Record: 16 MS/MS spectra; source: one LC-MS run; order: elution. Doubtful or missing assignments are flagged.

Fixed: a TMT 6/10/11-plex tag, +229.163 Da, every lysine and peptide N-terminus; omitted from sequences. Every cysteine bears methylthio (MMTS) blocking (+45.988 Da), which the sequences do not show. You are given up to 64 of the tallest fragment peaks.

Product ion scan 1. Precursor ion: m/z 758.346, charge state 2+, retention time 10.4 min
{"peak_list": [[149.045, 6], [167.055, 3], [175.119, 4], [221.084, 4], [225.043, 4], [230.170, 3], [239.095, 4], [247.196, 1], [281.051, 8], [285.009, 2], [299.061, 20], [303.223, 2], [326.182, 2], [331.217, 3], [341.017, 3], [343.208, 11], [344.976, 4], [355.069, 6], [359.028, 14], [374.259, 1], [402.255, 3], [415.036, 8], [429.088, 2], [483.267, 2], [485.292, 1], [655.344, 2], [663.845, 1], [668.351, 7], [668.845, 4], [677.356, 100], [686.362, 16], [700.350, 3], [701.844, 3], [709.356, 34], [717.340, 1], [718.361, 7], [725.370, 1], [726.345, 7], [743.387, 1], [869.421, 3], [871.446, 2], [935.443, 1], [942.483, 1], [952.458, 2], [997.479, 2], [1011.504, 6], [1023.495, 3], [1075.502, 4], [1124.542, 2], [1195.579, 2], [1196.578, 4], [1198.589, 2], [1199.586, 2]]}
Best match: TAM(+15.99)GSNQAS(+79.97)PAR 99%
Ions assigned:
709.356	parent-H3PO4²⁺
343.208	y3
726.345	parent-CH4SO²⁺
175.119	y1
1075.502	b9-H3PO4
230.170	whole tag
331.217	b1
869.421	y9-H3PO4
402.255	b2
871.446	b7-CH4SO
303.223	a1
483.267	y5-H3PO4
326.182	y3-NH3
743.387	b6-CH4SO
935.443	b7
942.483	b8-CH4SO
485.292	b3-CH4SO
374.259	a2
725.370	y7-H3PO4

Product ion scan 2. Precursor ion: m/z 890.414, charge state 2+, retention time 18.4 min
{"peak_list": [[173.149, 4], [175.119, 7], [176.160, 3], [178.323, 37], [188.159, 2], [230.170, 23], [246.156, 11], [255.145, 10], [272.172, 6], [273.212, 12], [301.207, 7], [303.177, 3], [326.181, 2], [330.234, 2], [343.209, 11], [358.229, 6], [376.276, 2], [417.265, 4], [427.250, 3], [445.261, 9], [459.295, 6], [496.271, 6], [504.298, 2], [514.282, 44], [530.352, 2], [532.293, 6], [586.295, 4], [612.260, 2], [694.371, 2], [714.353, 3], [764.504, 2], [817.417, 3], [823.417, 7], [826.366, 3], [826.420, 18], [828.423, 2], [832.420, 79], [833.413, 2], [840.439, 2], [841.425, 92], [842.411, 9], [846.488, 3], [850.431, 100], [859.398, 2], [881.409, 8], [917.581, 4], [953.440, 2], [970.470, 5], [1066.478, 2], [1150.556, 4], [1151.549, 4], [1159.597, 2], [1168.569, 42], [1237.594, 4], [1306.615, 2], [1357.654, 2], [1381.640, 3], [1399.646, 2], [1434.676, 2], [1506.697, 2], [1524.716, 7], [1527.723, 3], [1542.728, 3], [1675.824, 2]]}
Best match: AGSS(+79.97)PTQGAQNEAPR 99%
Ions assigned:
841.425	parent-H3PO4²⁺
514.282	b4-H3PO4
1168.569	y11
230.170	whole tag
273.212	a1
343.209	y3
255.145	y2-NH3
842.411	y8
445.261	b3
881.409	parent-H2O²⁺
175.119	y1
301.207	b1
272.172	y2
358.229	b2
970.470	y9
586.295	y5
417.265	a3
1151.549	y11-NH3
1150.556	y11-H2O
1237.594	y12-H3PO4
714.353	y6
1381.640	y14-H3PO4
427.250	b3-H2O
1066.478	b9
326.181	y3-NH3
330.234	a2
840.439	b7-H3PO4
953.440	y9-NH3
612.260	b4

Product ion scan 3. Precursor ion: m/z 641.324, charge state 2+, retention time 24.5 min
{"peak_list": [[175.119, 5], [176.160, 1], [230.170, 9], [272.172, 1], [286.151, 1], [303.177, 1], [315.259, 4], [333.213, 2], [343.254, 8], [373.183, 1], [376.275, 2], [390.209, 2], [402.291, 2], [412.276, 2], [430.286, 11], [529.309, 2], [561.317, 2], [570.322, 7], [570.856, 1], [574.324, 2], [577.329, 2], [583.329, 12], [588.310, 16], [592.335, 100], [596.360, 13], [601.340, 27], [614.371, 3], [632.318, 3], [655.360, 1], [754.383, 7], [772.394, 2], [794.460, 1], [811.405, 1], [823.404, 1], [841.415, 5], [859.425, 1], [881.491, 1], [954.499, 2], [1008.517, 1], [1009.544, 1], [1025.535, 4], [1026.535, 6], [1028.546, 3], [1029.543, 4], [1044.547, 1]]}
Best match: LSPS(+79.97)PTSQR 85%; LS(+79.97)PSPTSQR 10%
The doubt is over which residue is modified.
Ions assigned, assuming the first:
592.335	parent-H3PO4²⁺
588.310	y5
596.360	b4-H3PO4
430.286	b2
230.170	whole tag
343.254	b1
754.383	y7-H3PO4
175.119	y1
841.415	y8-H3PO4
315.259	a1
632.318	parent-H2O²⁺
412.276	b2-H2O
390.209	y3
402.291	a2
1009.544	b8-H3PO4
881.491	b7-H3PO4
303.177	y2
794.460	b6-H3PO4
373.183	y3-NH3
286.151	y2-NH3

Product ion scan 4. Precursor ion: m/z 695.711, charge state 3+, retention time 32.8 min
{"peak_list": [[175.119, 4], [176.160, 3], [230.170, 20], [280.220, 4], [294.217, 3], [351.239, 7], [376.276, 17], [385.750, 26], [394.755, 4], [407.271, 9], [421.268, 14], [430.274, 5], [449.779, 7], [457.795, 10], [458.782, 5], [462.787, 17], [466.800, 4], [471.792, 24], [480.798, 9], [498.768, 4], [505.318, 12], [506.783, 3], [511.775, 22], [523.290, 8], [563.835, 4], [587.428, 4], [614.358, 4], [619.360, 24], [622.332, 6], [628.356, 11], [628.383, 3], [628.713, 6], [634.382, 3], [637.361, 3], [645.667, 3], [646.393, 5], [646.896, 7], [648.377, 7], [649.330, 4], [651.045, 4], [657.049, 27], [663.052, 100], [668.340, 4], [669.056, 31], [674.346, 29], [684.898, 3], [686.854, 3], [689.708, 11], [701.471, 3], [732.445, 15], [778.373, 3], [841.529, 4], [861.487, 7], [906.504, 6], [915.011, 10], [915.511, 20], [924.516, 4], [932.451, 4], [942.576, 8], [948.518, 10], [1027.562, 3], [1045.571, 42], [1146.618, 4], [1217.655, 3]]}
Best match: KNS(+79.97)ATPSELNEK 95%
Ions assigned:
663.052	parent-H3PO4³⁺
1045.571	y7
385.750	b3-H3PO4²⁺
619.360	y3
471.792	b5-H3PO4²⁺
511.775	b5-H2O²⁺
230.170	whole tag
376.276	y1
732.445	y4
421.268	b4-H3PO4²⁺
505.318	y2
689.708	parent-H2O³⁺
628.356	b8-H3PO4²⁺
948.518	y6
942.576	b5-H3PO4
523.290	y7²⁺
861.487	y5
351.239	b2²⁺
563.835	b7-H3PO4²⁺
668.340	b8-H2O²⁺
841.529	b4-H3PO4
587.428	b1
1146.618	y8
1027.562	y7-H2O
684.898	b9-H3PO4²⁺
1217.655	y9
294.217	b1²⁺
701.471	b2

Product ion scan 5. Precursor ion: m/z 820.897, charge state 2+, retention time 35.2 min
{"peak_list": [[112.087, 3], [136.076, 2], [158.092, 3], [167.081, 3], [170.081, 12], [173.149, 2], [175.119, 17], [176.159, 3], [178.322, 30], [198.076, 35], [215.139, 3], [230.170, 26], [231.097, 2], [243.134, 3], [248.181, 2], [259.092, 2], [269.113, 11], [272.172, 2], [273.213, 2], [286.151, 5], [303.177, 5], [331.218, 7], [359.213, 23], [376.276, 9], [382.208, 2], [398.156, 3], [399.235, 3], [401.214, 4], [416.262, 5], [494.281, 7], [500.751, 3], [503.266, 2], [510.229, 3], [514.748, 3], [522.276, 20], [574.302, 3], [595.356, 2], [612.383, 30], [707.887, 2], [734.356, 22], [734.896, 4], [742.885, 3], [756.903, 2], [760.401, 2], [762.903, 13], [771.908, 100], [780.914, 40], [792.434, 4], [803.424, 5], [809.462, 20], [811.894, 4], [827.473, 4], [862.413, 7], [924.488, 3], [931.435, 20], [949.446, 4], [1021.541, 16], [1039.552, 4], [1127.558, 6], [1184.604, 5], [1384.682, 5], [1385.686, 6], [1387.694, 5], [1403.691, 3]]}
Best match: EYPDQS(+79.97)PVLQR 99%
Ions assigned:
771.908	parent-H3PO4²⁺
612.383	y5
230.170	whole tag
359.213	b1
734.356	b4
931.435	b6-H3PO4
522.276	b2
809.462	y7-H3PO4
175.119	y1
1021.541	y9-H3PO4
862.413	b5
494.281	a2
331.218	a1
1127.558	b8-H3PO4
1184.604	y10-H3PO4
303.177	y2
416.262	y3
286.151	y2-NH3
811.894	parent-H2O²⁺
399.235	y3-NH3
924.488	y8-H3PO4
112.087	imm R-NH3
158.092	y1-NH3
136.076	imm Y
595.356	y5-NH3

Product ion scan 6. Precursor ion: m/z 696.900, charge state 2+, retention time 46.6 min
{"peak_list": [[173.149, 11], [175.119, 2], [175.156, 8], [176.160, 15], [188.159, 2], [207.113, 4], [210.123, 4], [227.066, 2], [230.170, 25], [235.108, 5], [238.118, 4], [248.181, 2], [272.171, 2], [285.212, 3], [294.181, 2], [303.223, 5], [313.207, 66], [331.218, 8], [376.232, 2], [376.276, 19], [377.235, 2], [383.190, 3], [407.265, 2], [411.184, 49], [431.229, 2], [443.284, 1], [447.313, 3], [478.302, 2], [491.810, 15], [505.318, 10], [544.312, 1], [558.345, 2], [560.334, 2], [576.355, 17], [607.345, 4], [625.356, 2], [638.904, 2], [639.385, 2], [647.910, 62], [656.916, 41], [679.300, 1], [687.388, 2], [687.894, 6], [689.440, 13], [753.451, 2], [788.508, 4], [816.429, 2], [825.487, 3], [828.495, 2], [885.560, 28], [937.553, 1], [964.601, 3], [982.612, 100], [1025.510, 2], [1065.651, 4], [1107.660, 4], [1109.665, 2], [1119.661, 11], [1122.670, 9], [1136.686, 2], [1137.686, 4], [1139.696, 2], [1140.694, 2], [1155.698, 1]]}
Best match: T(+79.97)PPVLAEK 99%
Ions assigned:
982.612	y7
647.910	parent-H3PO4²⁺
411.184	b1
885.560	y6
230.170	whole tag
376.276	y1
576.355	y3
491.810	y7²⁺
689.440	y4
505.318	y2
687.894	parent-H2O²⁺
788.508	y5
607.345	PPVLAE internal
964.601	y7-H2O
383.190	a1
407.265	PPVL internal
478.302	PPVLA internal
558.345	y3-H2O
294.181	PPV internal
443.284	y6²⁺

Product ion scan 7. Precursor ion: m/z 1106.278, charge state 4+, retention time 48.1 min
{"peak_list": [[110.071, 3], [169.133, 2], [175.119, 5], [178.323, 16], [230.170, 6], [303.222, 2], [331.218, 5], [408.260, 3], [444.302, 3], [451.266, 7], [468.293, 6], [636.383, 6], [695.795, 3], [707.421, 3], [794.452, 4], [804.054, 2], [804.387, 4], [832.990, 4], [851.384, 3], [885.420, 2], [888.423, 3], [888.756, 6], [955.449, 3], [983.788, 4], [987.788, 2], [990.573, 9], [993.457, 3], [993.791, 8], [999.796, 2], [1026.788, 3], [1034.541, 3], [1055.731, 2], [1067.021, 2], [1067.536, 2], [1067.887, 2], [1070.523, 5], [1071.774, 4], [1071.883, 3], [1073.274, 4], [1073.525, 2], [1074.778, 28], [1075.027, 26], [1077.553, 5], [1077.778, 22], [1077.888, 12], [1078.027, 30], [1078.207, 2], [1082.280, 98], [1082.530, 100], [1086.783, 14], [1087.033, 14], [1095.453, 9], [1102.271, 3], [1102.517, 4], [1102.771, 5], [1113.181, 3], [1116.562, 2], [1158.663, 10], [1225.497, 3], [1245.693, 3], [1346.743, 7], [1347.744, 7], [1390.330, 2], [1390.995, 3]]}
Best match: TLCEEEDEGHIRPQQAAARPSS(+79.97)AEDTSPAPVSAPAPPVR 45%; TLCEEEDEGHIRPQQAAARPS(+79.97)SAEDTSPAPVSAPAPPVR 40%
The doubt is over which residue is modified.
Ions assigned, assuming the first:
1158.663	y12
990.573	y10
1095.453	b7
451.266	y4-NH3
1347.744	y14 M+1
1346.743	y14
230.170	whole tag
468.293	y4
636.383	y6
331.218	b1
175.119	y1
794.452	y8
804.387	b19³⁺ M+1
110.071	imm H
444.302	b2
707.421	y7
1245.693	y13
851.384	b5
804.054	b19³⁺
303.222	a1

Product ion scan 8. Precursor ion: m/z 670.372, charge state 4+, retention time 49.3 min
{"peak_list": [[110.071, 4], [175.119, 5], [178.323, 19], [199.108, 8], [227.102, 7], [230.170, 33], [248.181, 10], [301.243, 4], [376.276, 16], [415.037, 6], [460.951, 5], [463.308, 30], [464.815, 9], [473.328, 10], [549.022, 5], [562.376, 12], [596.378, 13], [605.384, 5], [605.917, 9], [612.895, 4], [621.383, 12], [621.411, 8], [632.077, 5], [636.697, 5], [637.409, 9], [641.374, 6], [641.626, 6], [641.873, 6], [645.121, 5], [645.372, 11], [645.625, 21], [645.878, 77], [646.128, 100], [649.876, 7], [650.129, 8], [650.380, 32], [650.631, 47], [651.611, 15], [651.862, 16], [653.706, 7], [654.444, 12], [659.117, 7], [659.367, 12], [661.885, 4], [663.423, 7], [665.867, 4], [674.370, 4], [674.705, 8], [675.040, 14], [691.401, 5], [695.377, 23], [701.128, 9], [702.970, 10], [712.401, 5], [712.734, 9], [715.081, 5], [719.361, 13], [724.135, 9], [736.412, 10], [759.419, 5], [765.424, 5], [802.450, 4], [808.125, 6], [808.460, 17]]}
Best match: VLEKPPS(+79.97)PKESPHFYR 85%
Ions assigned:
646.128	parent-H3PO4⁴⁺ M+1
645.878	parent-H3PO4⁴⁺
230.170	whole tag
695.377	y9²⁺
596.378	b7-H3PO4²⁺
719.361	y5
645.372	b7²⁺
464.815	b4²⁺
175.119	y1
665.867	parent-H2O⁴⁺
110.071	imm H
301.243	a1

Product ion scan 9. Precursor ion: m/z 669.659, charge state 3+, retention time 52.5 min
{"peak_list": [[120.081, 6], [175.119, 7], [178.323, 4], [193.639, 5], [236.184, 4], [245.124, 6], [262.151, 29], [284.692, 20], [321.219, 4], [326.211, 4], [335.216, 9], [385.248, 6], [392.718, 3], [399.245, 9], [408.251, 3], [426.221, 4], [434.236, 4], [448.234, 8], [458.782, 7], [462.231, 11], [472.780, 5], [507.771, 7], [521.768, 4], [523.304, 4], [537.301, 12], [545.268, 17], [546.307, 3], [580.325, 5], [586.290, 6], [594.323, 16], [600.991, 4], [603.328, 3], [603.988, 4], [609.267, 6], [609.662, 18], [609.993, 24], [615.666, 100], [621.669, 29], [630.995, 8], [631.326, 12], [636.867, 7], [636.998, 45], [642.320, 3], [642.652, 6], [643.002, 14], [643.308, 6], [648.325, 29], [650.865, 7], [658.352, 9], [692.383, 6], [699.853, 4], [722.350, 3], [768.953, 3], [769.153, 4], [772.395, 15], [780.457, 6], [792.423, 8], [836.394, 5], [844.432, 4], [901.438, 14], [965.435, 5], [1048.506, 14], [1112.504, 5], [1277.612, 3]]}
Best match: RLS(+79.97)TQFENLM(+15.99)AESR 95%
Ions assigned:
636.998	parent-H3PO4³⁺
648.325	parent-CH4SO³⁺
262.151	y2
284.692	b3-H3PO4²⁺
545.268	y5-CH4SO
594.323	b8-H3PO4²⁺
772.395	y7-CH4SO
1048.506	y9-CH4SO
901.438	y8-CH4SO
537.301	b7-H3PO4²⁺
462.231	y4
399.245	b5-H3PO4²⁺
335.216	b4-H3PO4²⁺
658.352	y6-CH4SO
448.234	b5²⁺
650.865	b9-H3PO4²⁺
175.119	y1
120.081	imm F
643.308	b8²⁺
586.290	b7²⁺
245.124	y2-NH3
609.267	y5
965.435	y8
193.639	b1²⁺
836.394	y7
472.780	b6-H3PO4²⁺
1112.504	y9
699.853	b9²⁺
521.768	b6²⁺
1277.612	y11-CH4SO
722.350	y6

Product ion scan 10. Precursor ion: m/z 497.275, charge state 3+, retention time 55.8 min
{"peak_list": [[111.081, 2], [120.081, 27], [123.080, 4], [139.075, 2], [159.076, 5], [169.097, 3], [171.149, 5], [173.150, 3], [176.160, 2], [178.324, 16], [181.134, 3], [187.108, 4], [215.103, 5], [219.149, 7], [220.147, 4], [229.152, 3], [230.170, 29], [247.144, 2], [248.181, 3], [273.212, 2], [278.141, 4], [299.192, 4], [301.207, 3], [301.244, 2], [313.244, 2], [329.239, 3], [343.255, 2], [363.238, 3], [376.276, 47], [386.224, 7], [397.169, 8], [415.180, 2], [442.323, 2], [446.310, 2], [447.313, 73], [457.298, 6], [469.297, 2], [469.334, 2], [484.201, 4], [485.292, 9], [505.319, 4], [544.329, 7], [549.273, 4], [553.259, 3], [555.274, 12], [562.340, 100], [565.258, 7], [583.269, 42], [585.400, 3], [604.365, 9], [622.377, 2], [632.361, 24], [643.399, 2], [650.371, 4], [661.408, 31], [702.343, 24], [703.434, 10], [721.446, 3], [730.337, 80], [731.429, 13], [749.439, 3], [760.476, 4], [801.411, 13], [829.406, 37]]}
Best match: S(+79.97)SVFVVDAK 98%
Ions assigned:
562.340	y3
730.337	b4
447.313	y2
376.276	y1
583.269	b3
829.406	b5
661.408	y4
230.170	whole tag
120.081	imm F
702.343	a4
632.361	b4-H3PO4
801.411	a5
731.429	b5-H3PO4
555.274	a3
485.292	b3-H3PO4
397.169	b1
386.224	b2-H3PO4
544.329	y3-H2O
565.258	b3-H2O
219.149	VF-CO internal
215.103	VD internal
760.476	y5
187.108	SV internal
484.201	b2
169.097	SV-H2O internal
247.144	VF internal
643.399	y4-H2O

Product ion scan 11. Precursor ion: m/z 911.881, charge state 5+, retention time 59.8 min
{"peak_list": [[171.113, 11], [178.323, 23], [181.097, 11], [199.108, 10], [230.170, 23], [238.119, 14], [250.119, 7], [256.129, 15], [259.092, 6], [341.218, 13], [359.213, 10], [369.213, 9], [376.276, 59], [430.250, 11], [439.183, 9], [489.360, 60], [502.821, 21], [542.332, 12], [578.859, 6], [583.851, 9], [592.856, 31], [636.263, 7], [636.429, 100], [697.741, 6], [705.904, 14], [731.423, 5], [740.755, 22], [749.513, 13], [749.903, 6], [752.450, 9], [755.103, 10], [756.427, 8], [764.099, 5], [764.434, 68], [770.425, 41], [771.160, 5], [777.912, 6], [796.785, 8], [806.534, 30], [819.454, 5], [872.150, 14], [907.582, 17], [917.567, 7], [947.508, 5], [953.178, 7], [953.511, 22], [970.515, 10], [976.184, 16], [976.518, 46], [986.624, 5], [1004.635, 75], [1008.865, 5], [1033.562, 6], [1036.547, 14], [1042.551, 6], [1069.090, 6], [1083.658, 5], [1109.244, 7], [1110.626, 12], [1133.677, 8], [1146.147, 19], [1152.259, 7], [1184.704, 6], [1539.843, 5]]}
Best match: EAPAKQTPEEPPKEAPPEDQS(+79.97)PTAEEPTGIFLK 85%; EAPAKQTPEEPPKEAPPEDQSPT(+79.97)AEEPTGIFLK 10%
The doubt is over which residue is modified.
Ions assigned, assuming the first:
636.429	y3
1004.635	y7
764.434	b15³⁺
489.360	y2
376.276	y1
770.425	b10²⁺
592.856	b7²⁺
806.534	y5
230.170	whole tag
740.755	b14³⁺
953.511	b20³⁺ M+1
502.821	y7²⁺
1146.147	b15²⁺
907.582	y6
256.129	PTG internal
705.904	b9²⁺
238.119	PTG-H2O internal
872.150	b18³⁺
749.513	y4
1110.626	b14²⁺
542.332	b6²⁺
171.113	GI internal
181.097	TP-H2O internal
430.250	b2
199.108	TP internal
359.213	b1
439.183	PPED internal
583.851	b7-H2O²⁺
369.213	PTGI internal
752.450	PPKEA internal
796.785	b16³⁺
1133.677	y8
953.178	b20³⁺
697.741	b13³⁺
259.092	EE internal
1184.704	b7
986.624	y7-H2O
1539.843	b10
1083.658	b6

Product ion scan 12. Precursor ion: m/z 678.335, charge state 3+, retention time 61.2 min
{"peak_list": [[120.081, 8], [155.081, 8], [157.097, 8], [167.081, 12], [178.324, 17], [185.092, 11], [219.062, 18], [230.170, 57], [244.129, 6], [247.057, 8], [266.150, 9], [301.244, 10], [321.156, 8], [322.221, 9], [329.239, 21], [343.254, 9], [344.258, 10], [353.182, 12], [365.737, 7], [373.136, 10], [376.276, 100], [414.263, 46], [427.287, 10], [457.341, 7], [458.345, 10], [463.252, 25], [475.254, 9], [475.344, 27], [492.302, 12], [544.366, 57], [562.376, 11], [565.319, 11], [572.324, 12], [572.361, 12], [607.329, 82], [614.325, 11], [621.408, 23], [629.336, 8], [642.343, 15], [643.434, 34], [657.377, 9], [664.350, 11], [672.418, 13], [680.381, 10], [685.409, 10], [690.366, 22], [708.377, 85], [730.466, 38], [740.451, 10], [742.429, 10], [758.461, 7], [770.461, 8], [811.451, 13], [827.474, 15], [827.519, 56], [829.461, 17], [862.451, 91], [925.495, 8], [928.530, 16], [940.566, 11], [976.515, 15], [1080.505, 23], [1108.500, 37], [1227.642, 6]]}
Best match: VYDTPGPCPSVS(+79.97)VK 99%
Ions assigned:
376.276	y1
862.451	b6
708.377	b4
607.329	b3
230.170	whole tag
544.366	y3-H3PO4
827.519	y6-H3PO4
414.263	y6-H3PO4²⁺
730.466	y5-H3PO4
1108.500	b8
643.434	y4-H3PO4
475.344	y2
463.252	y6²⁺
1080.505	a8
690.366	b4-H2O
329.239	b1
219.062	PC-CO internal
642.343	y3
976.515	y7-H3PO4
167.081	PS-H2O internal
492.302	b2
353.182	TPGP internal
185.092	PS internal
614.325	y10-H3PO4²⁺
301.244	a1
680.381	a4
322.221	y4-H3PO4²⁺
925.495	y6
155.081	PG internal
247.057	PC internal
157.097	PS-CO internal
365.737	y5-H3PO4²⁺
1227.642	y10-H3PO4

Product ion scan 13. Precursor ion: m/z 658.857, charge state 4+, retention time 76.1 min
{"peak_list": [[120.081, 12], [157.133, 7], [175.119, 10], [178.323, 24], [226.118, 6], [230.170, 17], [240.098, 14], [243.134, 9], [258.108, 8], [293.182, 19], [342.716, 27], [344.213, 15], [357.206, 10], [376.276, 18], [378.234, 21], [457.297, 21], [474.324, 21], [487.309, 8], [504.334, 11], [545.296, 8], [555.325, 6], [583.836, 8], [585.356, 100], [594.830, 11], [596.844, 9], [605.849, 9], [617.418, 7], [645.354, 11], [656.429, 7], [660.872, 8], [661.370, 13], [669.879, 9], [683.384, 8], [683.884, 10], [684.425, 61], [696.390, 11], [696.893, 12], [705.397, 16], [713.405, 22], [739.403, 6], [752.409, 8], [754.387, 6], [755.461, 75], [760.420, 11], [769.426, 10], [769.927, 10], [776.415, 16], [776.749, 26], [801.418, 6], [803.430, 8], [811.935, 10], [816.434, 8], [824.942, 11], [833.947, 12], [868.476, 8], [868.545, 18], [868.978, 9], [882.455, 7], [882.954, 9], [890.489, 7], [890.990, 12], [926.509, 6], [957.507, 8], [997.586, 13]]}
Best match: NLQVALEQAQTILTS(+79.97)PEVGRR 90%; NLQVALEQAQTILT(+79.97)SPEVGRR 10%
The doubt is over which residue is modified.
Ions assigned, assuming the first:
585.356	b3
755.461	b5
684.425	b4
713.405	y6
457.297	b2
868.545	b6
230.170	whole tag
705.397	y13-H3PO4²⁺
344.213	b1
240.098	EQ-H2O internal
997.586	b7
890.990	y16-H3PO4²⁺ M+1
833.947	y15-H3PO4²⁺
769.927	y14-H3PO4²⁺ M+1
175.119	y1
769.426	y14-H3PO4²⁺
357.206	y6²⁺
605.849	y11-H3PO4²⁺
243.134	LE internal
669.879	y12-H3PO4²⁺
487.309	y4
258.108	EQ internal
890.489	y16-H3PO4²⁺
656.429	a4
555.325	y10-H3PO4²⁺
754.387	y13²⁺

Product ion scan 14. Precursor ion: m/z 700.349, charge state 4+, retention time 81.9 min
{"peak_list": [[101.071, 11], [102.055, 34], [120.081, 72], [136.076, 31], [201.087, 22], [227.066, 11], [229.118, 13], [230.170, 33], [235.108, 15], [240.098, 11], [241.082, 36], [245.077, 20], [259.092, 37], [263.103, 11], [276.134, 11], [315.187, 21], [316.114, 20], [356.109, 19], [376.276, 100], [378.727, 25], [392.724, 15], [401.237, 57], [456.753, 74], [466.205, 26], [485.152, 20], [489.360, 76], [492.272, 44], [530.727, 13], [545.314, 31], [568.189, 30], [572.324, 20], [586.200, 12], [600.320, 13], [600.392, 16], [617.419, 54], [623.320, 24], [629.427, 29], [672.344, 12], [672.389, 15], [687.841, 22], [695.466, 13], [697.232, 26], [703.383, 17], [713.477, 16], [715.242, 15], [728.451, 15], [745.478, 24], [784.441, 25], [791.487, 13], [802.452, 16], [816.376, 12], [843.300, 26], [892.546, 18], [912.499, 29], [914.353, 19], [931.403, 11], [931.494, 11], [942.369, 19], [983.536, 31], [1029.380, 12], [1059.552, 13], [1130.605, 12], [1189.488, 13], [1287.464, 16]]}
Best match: SLDLS(+79.97)GQAFDEAYAEFQQLK 98%
Ions assigned:
376.276	y1
489.360	y2
120.081	imm F
617.419	y3
102.055	imm E
230.170	whole tag
545.314	b3
136.076	imm Y
983.536	b8-H3PO4
912.499	b7-H3PO4
784.441	b6-H3PO4
745.478	y4
316.114	DEA internal
892.546	y5
600.392	y3-NH3
728.451	y4-NH3
1130.605	b9-H3PO4
101.071	imm Q

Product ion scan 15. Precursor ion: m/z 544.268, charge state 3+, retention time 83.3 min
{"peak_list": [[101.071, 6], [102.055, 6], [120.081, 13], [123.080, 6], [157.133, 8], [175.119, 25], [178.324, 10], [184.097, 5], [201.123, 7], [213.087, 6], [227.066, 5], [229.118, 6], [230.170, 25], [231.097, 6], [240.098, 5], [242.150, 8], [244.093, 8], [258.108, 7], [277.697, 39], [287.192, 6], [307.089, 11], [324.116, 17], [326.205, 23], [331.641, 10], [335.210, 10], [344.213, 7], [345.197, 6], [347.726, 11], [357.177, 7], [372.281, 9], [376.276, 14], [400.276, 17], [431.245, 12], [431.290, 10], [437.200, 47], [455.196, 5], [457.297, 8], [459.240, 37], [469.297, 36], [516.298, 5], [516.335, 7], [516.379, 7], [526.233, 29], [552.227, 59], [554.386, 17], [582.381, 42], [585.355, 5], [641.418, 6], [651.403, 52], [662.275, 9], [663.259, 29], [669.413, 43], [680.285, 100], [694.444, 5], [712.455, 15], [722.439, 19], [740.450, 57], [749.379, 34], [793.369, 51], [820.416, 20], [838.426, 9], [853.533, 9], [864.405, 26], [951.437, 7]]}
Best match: GLS(+79.97)LSALQDLCR 99%
Ions assigned:
680.285	y5
552.227	y4
740.450	b6-H3PO4
793.369	y6
437.200	y3
669.413	b5-H3PO4
582.381	b4-H3PO4
469.297	b3-H3PO4
749.379	b5-H2O
663.259	y5-NH3
864.405	y7
175.119	y1
230.170	whole tag
820.416	b6-H2O
400.276	b2
324.116	y2
307.089	y2-NH3
331.641	y5-H2O²⁺
372.281	a2
838.426	b6
662.275	y5-H2O
853.533	b7-H3PO4
242.150	LQ internal
244.093	QD internal
357.177	LQD internal
201.123	LS internal
951.437	y8
229.118	DL internal
101.071	imm Q
287.192	b1

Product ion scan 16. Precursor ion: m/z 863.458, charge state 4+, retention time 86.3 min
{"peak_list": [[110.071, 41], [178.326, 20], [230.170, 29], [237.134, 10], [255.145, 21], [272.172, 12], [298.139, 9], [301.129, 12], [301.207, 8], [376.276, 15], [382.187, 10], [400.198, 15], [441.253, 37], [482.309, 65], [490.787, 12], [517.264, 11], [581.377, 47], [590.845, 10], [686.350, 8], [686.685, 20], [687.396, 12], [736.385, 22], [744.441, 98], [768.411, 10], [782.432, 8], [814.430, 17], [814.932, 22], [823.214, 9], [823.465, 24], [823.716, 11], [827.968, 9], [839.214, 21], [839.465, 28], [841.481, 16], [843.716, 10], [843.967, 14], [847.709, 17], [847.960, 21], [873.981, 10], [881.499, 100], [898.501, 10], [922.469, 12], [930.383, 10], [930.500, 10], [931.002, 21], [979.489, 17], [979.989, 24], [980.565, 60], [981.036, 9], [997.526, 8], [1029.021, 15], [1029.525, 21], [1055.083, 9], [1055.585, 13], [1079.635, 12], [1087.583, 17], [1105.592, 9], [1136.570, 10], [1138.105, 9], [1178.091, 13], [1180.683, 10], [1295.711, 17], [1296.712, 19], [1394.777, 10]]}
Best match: AM(+15.99)S(+79.97)LSDALKGVTDNVVDTVVHYVPLPR 85%; AM(+15.99)SLS(+79.97)DALKGVTDNVVDTVVHYVPLPR 15%
The doubt is over which residue is modified.
Ions assigned, assuming the first:
881.499	y7
744.441	y6
482.309	y4
980.565	y8
581.377	y5
110.071	imm H
441.253	y7²⁺
230.170	whole tag
979.989	b14²⁺ M+1
814.932	b11²⁺ M+1
736.385	b9²⁺
931.002	b14-H3PO4²⁺ M+1
1029.525	b15²⁺ M+1
255.145	y2-NH3
1296.712	y11 M+1
1295.711	y11
979.489	b14²⁺
814.430	b11²⁺
400.198	VHY internal
1029.021	b15²⁺
1178.091	b18-NH3²⁺
490.787	y8²⁺
301.129	HY internal
922.469	b13²⁺
272.172	y2
687.396	b9-H3PO4²⁺
1079.635	y9
517.264	b3-H3PO4
1394.777	y12
590.845	y10²⁺
930.383	b6
1180.683	y10
930.500	b14-H3PO4²⁺
237.134	VH internal
301.207	b1

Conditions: Source organism: Mus musculus. The study asks how the natural compound Corylin delays aging in mice, using proteome, phosphoproteome and lysine acetylome profiling of quadriceps, kidney and liver from male and female mice. Young, aged, and aged Corylin-treated mice are compared, with samples multiplexed by TMT 10-plex labeling alongside a pooled reference channel. These runs are the phosphoproteome part. The protease here was trypsin. The measurements were made on Orbitrap Fusion Lumos.